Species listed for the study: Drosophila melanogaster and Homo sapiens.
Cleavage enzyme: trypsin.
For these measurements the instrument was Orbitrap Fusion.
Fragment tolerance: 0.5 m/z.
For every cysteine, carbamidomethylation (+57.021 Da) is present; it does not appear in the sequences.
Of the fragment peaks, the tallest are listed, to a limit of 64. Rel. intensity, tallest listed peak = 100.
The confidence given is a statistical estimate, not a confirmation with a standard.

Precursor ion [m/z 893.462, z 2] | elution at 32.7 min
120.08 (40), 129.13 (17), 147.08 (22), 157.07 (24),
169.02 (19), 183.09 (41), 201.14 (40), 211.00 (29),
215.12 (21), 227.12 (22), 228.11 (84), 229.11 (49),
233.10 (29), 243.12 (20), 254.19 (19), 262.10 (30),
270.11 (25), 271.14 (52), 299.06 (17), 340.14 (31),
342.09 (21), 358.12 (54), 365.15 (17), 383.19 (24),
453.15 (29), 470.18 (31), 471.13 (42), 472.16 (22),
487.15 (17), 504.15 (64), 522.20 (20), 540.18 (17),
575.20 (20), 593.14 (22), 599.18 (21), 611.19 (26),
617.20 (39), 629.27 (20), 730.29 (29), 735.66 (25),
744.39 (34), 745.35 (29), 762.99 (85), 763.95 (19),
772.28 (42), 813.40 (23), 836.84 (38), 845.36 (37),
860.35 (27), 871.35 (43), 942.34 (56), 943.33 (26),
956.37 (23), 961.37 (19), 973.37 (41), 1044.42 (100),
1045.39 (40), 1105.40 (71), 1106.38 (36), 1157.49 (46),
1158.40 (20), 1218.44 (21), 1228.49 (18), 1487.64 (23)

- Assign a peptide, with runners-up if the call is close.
  EVELSALAQDLINQDK [confident, 99%]

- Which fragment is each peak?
  - 1044.42: y9
- 504.15: y4
- 358.12: b3
- 1157.49: y10
- 471.13: b4
- 973.37: y8
- 1045.39: y9 isotope
- 201.14: a2
- 617.20: y5
- 845.36: y7
- 340.14: b3-H2O
- 262.10: y2
- 211.00: b2-H2O
- 453.15: b4-H2O
- 730.29: y6
- 611.19: b6-H2O
- 813.40: b8
- 956.37: y8-NH3
- 147.08: y1
- 599.18: y5-H2O
- 629.27: b6
- 1158.40: y10 isotope
- 1228.49: y11
- 540.18: b5-H2O
- 487.15: y4-NH3 or y8++

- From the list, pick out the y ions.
  y1, y2, y4, y5, y6, y7, y8, y9, y10 and y11.

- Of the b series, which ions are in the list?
  b3, b4, b6 and b8.

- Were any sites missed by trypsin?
  None.